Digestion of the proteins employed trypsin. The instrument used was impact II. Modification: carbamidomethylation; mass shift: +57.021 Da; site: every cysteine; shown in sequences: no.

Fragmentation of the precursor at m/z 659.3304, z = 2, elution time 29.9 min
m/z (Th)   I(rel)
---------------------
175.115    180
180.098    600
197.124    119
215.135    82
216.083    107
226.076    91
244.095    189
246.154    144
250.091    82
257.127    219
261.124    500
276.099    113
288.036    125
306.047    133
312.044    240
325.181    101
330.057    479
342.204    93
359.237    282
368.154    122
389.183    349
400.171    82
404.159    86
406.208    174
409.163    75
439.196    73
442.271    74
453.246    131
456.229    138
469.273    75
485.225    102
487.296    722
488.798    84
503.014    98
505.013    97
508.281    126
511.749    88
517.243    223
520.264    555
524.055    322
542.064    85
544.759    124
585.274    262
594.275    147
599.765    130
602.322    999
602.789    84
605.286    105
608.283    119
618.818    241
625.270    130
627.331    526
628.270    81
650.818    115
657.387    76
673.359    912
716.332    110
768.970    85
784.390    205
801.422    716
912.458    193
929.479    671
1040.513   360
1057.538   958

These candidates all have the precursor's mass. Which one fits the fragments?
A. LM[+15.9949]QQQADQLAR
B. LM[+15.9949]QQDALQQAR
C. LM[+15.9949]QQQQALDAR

LM[+15.9949]QQQADQLAR (A).

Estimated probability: 0.99
Fragment annotation: 175.115 (y(1)); 246.154 (y(2)); 261.124 (b(2)); 276.099 (int(M[+15.9949]Q)); 359.237 (y(3)); 389.183 (b(3)); 404.159 (int(M[+15.9949]QQ)); 453.246 (b(4)-CH4SO); 456.229 (y(8)-H2O++); 487.296 (y(4)); 517.243 (b(4)); 520.264 (y(9)-H2O++); 594.275 (y(10)-NH3++); 602.322 (y(5)); 602.789 (y(10)++); 627.331 (p-CH4SO++); 628.270 (b(5)-NH3); 650.818 (p-NH3++); 673.359 (y(6)); 716.332 (b(6)); 784.390 (y(7)-NH3); 801.422 (y(7)); 912.458 (y(8)-NH3); 929.479 (y(8)); 1040.513 (y(9)-NH3); 1057.538 (y(9))